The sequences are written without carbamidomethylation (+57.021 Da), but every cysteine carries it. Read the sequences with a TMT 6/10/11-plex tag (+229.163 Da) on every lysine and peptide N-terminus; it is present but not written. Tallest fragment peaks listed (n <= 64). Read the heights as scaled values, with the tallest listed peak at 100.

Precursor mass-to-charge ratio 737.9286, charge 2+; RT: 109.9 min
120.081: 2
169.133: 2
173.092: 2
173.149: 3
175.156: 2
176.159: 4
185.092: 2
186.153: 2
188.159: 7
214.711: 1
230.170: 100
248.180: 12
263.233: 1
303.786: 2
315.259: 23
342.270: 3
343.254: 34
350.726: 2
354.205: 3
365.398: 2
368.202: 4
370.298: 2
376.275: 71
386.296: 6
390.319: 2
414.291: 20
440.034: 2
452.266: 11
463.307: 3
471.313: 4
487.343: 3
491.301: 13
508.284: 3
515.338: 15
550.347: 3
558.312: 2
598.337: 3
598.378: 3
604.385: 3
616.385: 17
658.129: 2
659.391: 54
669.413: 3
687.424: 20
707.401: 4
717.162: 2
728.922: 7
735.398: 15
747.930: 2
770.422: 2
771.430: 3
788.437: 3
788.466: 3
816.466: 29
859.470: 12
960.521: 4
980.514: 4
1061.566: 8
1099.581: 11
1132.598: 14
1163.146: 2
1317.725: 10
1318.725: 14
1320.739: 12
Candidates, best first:
  IATTAEPADK: 0.99
PTMs: only the fixed ones | Elemental formula: C59[13C]8H113N13[15N]2O21 | Calculated mass: 1473.8445 Da | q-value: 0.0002 | Source protein: Dystonin (DST, Q03001) | Location: 5459-5468
Annotated peaks: 173.092 (int. AT) | 230.170 (tag ion) | 315.259 (a1) | 343.254 (b1) | 376.275 (y1) | 386.296 (a2) | 414.291 (b2) | 487.343 (a3) | 491.301 (y2) | 515.338 (b3) | 598.378 (b4-H2O) | 616.385 (b4) | 659.391 (y4) | 669.413 (b5-H2O) | 687.424 (b5) | 728.922 (parent-H2O++) | 770.422 (y5-H2O) | 788.437 (y5) | 788.466 (a6) | 816.466 (b6) | 859.470 (y6) | 960.521 (y7) | 1061.566 (y8) | 1099.581 (b9) | 1132.598 (y9)

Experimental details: Species: Homo sapiens. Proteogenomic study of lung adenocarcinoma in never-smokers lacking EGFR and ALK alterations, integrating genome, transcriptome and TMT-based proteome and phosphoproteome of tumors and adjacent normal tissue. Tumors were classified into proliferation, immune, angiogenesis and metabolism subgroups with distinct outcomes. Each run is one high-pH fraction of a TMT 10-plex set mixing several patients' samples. The sample: material: lung tissue; clinical group: never-smoker lung adenocarcinoma without EGFR or ALK alteration; extract: tryptic peptides, high-pH reversed-phase fraction, global proteome; fraction: 13. Cleavage enzyme: trypsin. Spectra from Q Exactive, fragmentation method HCD.